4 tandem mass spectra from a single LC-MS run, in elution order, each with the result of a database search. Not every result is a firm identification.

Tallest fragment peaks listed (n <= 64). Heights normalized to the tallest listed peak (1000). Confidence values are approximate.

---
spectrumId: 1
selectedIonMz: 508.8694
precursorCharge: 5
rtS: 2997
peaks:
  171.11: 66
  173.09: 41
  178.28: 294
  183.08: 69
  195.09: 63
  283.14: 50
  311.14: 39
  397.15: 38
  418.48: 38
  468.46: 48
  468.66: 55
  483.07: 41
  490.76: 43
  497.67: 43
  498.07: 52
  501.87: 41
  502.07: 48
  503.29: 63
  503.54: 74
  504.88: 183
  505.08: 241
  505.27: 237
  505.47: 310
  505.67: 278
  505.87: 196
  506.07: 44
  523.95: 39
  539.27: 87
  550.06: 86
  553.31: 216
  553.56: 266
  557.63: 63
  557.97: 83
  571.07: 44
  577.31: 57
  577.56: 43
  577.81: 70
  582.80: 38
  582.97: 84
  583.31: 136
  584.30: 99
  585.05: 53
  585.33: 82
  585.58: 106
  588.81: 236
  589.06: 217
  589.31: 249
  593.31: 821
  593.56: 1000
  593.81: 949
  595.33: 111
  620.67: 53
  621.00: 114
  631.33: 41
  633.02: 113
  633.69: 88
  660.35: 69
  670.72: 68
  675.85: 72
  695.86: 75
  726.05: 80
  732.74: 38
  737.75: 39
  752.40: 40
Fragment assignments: 539.27 y9(2+); 631.33 y11(2+) +AI; 695.86 y12(2+) +E; 752.40 y13(2+) +L; 582.97 y15(3+) +DK; 620.67 y16(3+) +I; 726.05 y20(3+); 171.11 b2 +GL; 675.85 b14(2+); 505.27 parent-H2O(5+); 505.47 parent-NH3(5+); 505.67 parent-NH3(5+) M+1; 505.87 parent-NH3(5+) M+2; 506.07 parent-NH3(5+) M+3; 583.31 y15(3+) M+1; 621.00 y16(3+) M+1
Peptide: GLGHTGGTIDKLEAIM(+15.99)GFHVELTK (90%)
Formula: C112H182N30O35S | Share of listed intensity explained: 22% | Observed mass: 2539.311 Da

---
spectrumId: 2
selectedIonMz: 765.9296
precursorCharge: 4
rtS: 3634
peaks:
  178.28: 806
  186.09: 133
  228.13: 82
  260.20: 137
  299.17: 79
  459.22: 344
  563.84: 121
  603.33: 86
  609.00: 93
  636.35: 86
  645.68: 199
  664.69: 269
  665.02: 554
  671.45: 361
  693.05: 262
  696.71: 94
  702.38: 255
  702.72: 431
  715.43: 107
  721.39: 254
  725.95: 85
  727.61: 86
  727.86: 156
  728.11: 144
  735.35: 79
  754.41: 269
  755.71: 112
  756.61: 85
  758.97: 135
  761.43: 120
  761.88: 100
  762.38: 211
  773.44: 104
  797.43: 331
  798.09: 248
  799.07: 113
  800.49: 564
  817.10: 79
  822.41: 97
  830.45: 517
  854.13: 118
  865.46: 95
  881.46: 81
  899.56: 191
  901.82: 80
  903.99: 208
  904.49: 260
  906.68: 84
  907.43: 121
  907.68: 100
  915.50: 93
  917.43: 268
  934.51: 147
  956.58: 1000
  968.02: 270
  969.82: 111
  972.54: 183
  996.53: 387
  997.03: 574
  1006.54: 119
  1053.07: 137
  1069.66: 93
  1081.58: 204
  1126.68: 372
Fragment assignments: 260.20 y2 +LK; 671.45 y6; 800.49 y7 +E; 899.56 y8 +V; 956.58 y9 +G; 1069.66 y10 +L; 1126.68 y11 +G; 563.84 y11(2+); 715.43 b7; 830.45 b15(2+); 903.99 b16(2+) +F; 968.02 b17(2+) +Q; 645.68 b17(3+); 996.53 b18(2+) +G; 664.69 b18(3+); 1053.07 b19(2+) +L; 702.38 b19(3+); 1081.58 b20(2+) +G; 721.39 b20(3+); 754.41 b21(3+) +V; 797.43 b22(3+) +E; 854.13 b24(3+) +GL; 934.51 b26(3+) +QI; 761.43 parent-H2O(4+); 186.09 internal QG; 228.13 internal GLG; 299.17 internal QGL; 665.02 b18(3+) M+1; 702.72 b19(3+) M+1; 904.49 b16(2+) M+1; 997.03 b18(2+) M+1
Peptide: ILRGGAFKPRTSPYDFQGLGVEGLQILK (90%)
Formula: C141H226N38O38 | Share of listed intensity explained: 64% | Observed mass: 3059.689 Da

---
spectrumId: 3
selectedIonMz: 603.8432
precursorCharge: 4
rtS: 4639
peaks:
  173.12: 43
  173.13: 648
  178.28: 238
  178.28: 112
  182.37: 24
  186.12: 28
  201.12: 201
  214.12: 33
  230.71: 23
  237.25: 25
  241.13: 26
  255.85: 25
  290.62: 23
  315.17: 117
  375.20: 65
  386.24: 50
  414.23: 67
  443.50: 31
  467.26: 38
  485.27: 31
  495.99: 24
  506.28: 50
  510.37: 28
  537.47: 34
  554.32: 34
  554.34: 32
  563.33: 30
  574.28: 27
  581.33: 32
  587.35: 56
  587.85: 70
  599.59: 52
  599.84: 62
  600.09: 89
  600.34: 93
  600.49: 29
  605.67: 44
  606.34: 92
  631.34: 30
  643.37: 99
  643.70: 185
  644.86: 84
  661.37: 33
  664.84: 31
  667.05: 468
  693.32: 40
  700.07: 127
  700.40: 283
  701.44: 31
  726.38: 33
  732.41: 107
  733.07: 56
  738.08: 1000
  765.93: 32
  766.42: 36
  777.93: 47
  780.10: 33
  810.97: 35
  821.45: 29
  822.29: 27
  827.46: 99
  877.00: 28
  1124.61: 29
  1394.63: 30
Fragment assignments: 186.12 y3(2+) +PVR; 587.35 y9(2+); 644.86 y10(2+) +D; 765.93 y12(2+) +EL; 605.67 y14(3+) +RQ; 643.37 y15(3+) +L; 667.05 y16(3+) +A; 700.07 y17(3+) +V; 738.08 y18(3+) +N; 201.12 b2 +SL; 315.17 b3 +N; 414.23 b4 +V; 485.27 b5 +A; 506.28 b9(2+); 821.45 y13-NH3(2+); 467.26 b5-H2O; 581.33 b6-NH3; 554.32 b10-NH3(2+); 173.13 a2; 386.24 a4; 599.59 parent-NH3(4+); 214.12 internal NV; 587.85 y9(2+) M+1; 599.84 parent-NH3(4+) M+1; 600.09 parent-NH3(4+) M+2; 600.34 parent-NH3(4+) M+3; 643.70 y15(3+) M+1; 700.40 y17(3+) M+1; 766.42 y12(2+) M+1
Peptide: SLNVALRQELDLFVC[+71.0371]LRPVR (90%)
Observed mass: 2411.344 Da

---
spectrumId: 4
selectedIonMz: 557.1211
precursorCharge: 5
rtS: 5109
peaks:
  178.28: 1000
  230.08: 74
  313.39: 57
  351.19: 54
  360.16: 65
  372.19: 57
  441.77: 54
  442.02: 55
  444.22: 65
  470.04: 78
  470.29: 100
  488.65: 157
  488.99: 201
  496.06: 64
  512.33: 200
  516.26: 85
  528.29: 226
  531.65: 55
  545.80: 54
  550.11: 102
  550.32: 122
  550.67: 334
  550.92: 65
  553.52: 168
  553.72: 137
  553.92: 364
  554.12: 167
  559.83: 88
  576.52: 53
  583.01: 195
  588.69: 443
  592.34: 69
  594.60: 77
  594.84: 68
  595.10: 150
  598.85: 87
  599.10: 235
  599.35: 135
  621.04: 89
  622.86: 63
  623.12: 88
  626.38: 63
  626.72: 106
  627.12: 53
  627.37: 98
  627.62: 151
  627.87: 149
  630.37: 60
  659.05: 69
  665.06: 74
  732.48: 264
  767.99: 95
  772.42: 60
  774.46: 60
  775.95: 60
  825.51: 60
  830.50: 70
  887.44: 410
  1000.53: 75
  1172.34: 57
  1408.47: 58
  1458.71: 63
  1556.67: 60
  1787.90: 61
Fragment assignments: 732.48 y13(2+); 488.65 y13(3+); 767.99 y14(2+) +A; 512.33 y14(3+); 825.51 y15(2+) +D; 550.67 y15(3+); 588.69 y16(3+) +N; 626.38 y17(3+) +L; 599.35 y5-NH3; 372.19 b3-H2O; 528.29 b4-H2O; 772.42 b6-H2O; 887.44 b7-H2O; 444.22 b7-H2O(2+); 1000.53 b8-H2O; 553.52 parent-H2O(5+); 553.72 parent-NH3(5+); 360.16 internal PFD; 516.26 internal RPFD; 488.99 y13(3+) M+1; 553.92 parent-NH3(5+) M+1; 554.12 parent-NH3(5+) M+2; 626.72 y17(3+) M+1
Peptide: EFIRPFDLNDAPLIRAALLRIEAK (60%) or something else (40%)
Observed mass: 2780.569 Da

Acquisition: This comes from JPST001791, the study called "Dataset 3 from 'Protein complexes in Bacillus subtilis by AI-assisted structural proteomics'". Taxonomy: Bacillus subtilis subsp. subtilis str. 168. Recorded for this sample: strain: 168; material: cells, soluble proteome; treatment: in-cell crosslinking with DSSO; extract: crosslinked peptides enriched by cation exchange and size exclusion chromatography. Proteins were subjected to digestion with trypsin. Mass spectrometer: Orbitrap Fusion Lumos.